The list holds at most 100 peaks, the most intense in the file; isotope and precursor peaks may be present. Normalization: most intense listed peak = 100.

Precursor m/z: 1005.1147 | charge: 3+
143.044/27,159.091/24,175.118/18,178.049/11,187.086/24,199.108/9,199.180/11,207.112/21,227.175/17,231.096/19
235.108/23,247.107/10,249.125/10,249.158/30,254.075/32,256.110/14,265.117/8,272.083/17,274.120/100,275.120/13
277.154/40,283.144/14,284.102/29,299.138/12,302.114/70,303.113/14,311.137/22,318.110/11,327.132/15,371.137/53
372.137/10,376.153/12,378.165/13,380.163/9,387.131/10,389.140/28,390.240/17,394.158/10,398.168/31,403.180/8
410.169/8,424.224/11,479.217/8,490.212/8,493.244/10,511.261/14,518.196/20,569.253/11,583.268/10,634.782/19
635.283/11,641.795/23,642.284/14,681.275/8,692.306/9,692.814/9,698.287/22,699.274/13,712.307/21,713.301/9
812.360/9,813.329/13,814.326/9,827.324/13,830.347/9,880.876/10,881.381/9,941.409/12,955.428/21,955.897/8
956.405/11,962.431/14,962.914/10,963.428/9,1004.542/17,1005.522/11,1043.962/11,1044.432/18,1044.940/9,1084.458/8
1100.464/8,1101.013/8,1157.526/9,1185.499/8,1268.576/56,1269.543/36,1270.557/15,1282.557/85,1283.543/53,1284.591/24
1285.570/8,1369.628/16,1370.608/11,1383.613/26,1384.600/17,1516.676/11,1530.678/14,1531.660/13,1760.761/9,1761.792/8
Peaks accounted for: -
Shortlist: none found

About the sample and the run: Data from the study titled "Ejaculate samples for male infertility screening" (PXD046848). Organism: Homo sapiens. Digested with trypsin. Note that the instrument was Q Exactive HF.